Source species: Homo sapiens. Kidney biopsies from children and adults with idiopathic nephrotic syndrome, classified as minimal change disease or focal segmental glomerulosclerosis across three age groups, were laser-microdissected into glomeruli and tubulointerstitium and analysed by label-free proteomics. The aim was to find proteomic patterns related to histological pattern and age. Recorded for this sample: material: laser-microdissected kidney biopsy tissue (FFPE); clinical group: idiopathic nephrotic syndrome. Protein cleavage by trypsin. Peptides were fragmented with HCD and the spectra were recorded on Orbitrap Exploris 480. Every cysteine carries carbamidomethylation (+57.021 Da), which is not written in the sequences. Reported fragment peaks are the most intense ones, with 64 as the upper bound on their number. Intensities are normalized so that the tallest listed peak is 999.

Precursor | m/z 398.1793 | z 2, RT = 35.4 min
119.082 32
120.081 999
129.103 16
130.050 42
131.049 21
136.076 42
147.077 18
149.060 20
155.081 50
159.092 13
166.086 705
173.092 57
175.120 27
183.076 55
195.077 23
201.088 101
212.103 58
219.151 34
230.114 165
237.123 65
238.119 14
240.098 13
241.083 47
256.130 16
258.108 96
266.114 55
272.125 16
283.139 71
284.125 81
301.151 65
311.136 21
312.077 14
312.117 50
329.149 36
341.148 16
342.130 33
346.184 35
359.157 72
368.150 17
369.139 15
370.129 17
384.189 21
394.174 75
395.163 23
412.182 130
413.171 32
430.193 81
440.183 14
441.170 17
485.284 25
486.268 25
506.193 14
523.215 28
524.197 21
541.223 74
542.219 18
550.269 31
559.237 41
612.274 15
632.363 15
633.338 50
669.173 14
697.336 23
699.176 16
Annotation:
y1+ +F: 166.086
y2+ +A: 237.123
b2+ +EA: 201.088
b4+ +TQ: 430.193
b5+ +E: 559.237
b2-H2O+: 183.076
b3-H2O+: 284.125
b4-H2O+: 412.182
b4-NH3+: 413.171
b5-H2O+: 541.223
a2+: 173.092
internal TQ-H2O: 212.103
internal TQ: 230.114
internal QE-H2O: 240.098
internal QE: 258.108
internal ATQ-H2O: 283.139
internal ATQ: 301.151
internal TQE-H2O: 341.148
internal TQE: 359.157
imm F: 120.081
Shortlist:
- EATQEAF - 90%
PTMs: none
Molecular formula: C34H50N8O14
Theoretical neutral mass: 794.3446 Da
Precursor mass error: -0.8 ppm
Bond coverage: 4 of 6
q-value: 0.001
Residues whose order the peaks leave open: E1-A2, T3-Q4